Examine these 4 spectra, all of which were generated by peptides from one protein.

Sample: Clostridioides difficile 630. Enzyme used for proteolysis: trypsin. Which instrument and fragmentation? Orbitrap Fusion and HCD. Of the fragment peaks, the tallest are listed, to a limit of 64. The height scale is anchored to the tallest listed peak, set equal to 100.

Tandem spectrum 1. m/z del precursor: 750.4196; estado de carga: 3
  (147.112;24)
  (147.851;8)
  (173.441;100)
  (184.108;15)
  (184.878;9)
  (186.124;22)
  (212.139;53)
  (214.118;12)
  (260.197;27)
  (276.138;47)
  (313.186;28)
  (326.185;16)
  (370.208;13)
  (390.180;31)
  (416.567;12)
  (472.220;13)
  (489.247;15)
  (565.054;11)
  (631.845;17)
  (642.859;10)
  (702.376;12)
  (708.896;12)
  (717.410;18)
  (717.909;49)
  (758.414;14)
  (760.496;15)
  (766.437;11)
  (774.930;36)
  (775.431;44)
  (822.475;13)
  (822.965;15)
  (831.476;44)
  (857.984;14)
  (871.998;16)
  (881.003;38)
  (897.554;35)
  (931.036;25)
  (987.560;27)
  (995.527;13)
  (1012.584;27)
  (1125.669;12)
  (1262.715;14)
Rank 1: M(ox)KNVVIGTAGHIDHGKTTLIK
Assignment confidence: very strong
Interpreted peaks: 147.112 -> y1+ | 260.197 -> y2+ | 760.496 -> y7+ | 897.554 -> y8+ | 1012.584 -> y9+ | 1125.669 -> y10+ | 1262.715 -> y11+ | 774.930 -> y15++ | 831.476 -> y16++ | 881.003 -> y17++ | 987.560 -> y19++ | 276.138 -> b2+ | 390.180 -> b3+ | 489.247 -> b4+ | 758.414 -> b7+ | 995.527 -> b19++ | 822.475 -> y16-H2O++ | 822.965 -> y16-NH3++ | 871.998 -> y17-H2O++ | 212.139 -> b2-CH4SO+ | 326.185 -> b3-CH4SO+ | 472.220 -> b4-NH3+ | 186.124 -> int(GK) | 214.118 -> int(NV) | 313.186 -> int(NVV) | 775.431 -> y15++ iso1

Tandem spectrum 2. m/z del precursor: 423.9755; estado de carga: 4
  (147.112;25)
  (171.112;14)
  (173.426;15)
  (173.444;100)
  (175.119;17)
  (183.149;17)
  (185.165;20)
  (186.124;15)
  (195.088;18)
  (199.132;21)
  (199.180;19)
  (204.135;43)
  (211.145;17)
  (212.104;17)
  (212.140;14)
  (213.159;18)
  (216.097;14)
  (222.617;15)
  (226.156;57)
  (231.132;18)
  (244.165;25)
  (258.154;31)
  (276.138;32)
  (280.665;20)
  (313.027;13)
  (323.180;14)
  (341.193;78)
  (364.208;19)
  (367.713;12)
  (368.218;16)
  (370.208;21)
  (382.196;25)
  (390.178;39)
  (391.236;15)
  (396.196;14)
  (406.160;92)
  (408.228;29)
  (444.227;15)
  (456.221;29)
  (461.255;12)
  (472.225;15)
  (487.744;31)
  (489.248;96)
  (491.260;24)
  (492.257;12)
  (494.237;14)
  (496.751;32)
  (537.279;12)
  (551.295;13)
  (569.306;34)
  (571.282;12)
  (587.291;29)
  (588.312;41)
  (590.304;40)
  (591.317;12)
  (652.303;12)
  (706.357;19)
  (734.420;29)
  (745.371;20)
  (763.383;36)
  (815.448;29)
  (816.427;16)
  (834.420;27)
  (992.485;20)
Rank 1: M(ox)KNVVIGTAGHIDHGK
Assignment confidence: very strong
Interpreted peaks: 147.112 -> y1+ | 204.135 -> y2+ | 341.193 -> y3+ | 456.221 -> y4+ | 569.306 -> y5+ | 706.357 -> y6+ | 763.383 -> y7+ | 382.196 -> y7++ | 834.420 -> y8+ | 992.485 -> y10+ | 496.751 -> y10++ | 276.138 -> b2+ | 390.178 -> b3+ | 489.248 -> b4+ | 588.312 -> b5+ | 745.371 -> b14++ | 186.124 -> y2-H2O+ | 323.180 -> y3-H2O+ | 551.295 -> y5-H2O+ | 816.427 -> y8-H2O+ | 487.744 -> y10-H2O++ | 212.140 -> b2-CH4SO+ | 472.225 -> b4-NH3+ | 571.282 -> b5-NH3+ | 461.255 -> a4+ | 171.112 -> int(IG) | 185.165 -> int(VI-CO) | 195.088 -> int(GH) | 213.159 -> int(VI)

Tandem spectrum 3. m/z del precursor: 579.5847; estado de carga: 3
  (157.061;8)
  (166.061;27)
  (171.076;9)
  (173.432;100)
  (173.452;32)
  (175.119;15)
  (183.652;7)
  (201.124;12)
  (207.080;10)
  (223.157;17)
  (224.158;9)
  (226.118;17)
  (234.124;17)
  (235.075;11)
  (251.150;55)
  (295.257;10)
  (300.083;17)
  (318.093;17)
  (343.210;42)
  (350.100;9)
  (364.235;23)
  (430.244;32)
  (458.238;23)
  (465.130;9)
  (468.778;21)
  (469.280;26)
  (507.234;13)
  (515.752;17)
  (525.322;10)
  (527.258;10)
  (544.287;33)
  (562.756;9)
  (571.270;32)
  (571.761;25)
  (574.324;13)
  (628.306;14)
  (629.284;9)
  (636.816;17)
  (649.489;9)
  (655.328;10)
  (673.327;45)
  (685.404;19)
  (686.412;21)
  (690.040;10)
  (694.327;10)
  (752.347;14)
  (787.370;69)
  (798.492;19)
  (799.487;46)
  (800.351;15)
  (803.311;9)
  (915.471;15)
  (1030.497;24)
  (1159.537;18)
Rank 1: M(ox)SDDIEDKNENSPAR
Assignment confidence: very strong
Interpreted peaks: 175.119 -> y1+ | 343.210 -> y3+ | 430.244 -> y4+ | 544.287 -> y5+ | 673.327 -> y6+ | 787.370 -> y7+ | 915.471 -> y8+ | 458.238 -> y8++ | 1030.497 -> y9+ | 515.752 -> y9++ | 1159.537 -> y10+ | 636.816 -> y11++ | 694.327 -> y12++ | 235.075 -> b2+ | 350.100 -> b3+ | 465.130 -> b4+ | 527.258 -> y5-NH3+ | 655.328 -> y6-H2O+ | 507.234 -> y9-NH3++ | 571.270 -> y10-H2O++ | 571.761 -> y10-NH3++ | 628.306 -> y11-NH3++ | 171.076 -> b2-CH4SO+ | 207.080 -> a2+ | 300.083 -> int(SDD-H2O) | 318.093 -> int(SDD)

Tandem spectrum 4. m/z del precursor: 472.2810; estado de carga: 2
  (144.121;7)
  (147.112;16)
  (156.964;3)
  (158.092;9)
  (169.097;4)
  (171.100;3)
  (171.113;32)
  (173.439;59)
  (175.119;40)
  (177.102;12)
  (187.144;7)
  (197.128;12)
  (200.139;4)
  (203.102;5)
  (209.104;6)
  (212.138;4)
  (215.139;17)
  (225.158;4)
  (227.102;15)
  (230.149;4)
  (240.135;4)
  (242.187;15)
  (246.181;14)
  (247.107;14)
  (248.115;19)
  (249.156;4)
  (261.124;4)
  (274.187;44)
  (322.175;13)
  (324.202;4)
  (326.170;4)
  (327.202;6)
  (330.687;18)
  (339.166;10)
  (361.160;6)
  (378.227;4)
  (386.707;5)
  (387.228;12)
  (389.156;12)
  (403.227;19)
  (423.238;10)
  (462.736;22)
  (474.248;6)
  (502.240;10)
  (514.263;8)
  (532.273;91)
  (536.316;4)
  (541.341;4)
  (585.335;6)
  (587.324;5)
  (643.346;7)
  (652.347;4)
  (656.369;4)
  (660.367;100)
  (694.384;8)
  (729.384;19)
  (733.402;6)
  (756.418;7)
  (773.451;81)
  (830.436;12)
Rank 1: GILKEEVR
Assignment confidence: very strong
Interpreted peaks: 175.119 -> y1+ | 274.187 -> y2+ | 403.227 -> y3+ | 532.273 -> y4+ | 660.367 -> y5+ | 330.687 -> y5++ | 773.451 -> y6+ | 387.228 -> y6++ | 171.113 -> b2+ | 158.092 -> y1-NH3+ | 514.263 -> y4-H2O+ | 643.346 -> y5-NH3+ | 322.175 -> y5-NH3++ | 756.418 -> y6-NH3+ | 378.227 -> y6-H2O++ | 242.187 -> int(LK)

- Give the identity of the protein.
  Selenocysteine-specific elongation factor (selB, Q182I0).

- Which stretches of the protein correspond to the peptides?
  MKNVVIGTAGHIDHGK (1-16), MKNVVIGTAGHIDHGKTTLIK (1-21), MSDDIEDKNENSPAR (167-181), GILKEEVR (461-468).

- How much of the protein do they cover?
  7% coverage, from 44 of 627 residues.